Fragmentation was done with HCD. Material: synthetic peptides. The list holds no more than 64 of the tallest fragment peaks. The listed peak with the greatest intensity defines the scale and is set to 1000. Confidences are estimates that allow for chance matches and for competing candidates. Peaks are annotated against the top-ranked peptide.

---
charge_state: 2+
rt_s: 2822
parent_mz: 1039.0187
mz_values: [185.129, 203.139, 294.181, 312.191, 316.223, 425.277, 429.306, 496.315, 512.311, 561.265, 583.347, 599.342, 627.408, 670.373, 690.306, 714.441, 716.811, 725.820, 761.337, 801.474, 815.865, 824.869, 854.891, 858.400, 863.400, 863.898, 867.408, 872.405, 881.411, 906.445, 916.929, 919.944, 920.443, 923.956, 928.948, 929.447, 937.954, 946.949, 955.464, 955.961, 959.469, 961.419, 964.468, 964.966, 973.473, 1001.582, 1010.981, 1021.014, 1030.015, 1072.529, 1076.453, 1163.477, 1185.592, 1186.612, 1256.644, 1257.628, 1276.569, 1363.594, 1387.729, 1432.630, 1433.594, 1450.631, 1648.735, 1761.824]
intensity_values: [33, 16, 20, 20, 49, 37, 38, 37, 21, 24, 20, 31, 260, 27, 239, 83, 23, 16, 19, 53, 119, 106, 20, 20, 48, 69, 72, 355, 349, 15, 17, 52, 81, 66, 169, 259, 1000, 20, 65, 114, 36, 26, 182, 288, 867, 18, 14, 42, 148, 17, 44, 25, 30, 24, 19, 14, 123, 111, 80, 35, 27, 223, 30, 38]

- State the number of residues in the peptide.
  Length: 21 residues.

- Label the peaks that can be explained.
  203.14 -> y2, 316.22 -> y3, 429.31 -> y4, 627.41 -> y6, 714.44 -> y7, 801.47 -> y8, 1001.58 -> y10, 1387.73 -> y14, 561.27 -> b6, 690.31 -> b7, 961.42 -> b10, 1076.45 -> b11, 1163.48 -> b12, 1276.57 -> b13, 1363.59 -> b14, 1450.63 -> b15, 725.82 -> b15 2+, 1648.74 -> b17, 824.87 -> b17 2+, 1761.82 -> b18, 881.41 -> b18 2+, 937.95 -> b19 2+, 973.47 -> b20 2+, 185.13 -> y2-H2O, 1432.63 -> b15-H2O, 1433.59 -> b15-NH3, 716.81 -> b15-H2O 2+, 815.87 -> b17-H2O 2+, 872.41 -> b18-H2O 2+, 928.95 -> b19-H2O 2+, 929.45 -> b19-NH3 2+, 964.47 -> b20-H2O 2+, 964.97 -> b20-NH3 2+, 1030.02 -> p-H2O 2+, 294.18 -> int(PTL-H2O), 312.19 -> int(PTL), 425.28 -> int(PTLL), 496.32 -> int(PTLLA)

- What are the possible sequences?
  KGSSSNEPSSDSLSSPTLLAL
Posterior probability: 0.99
Alternatives: n/a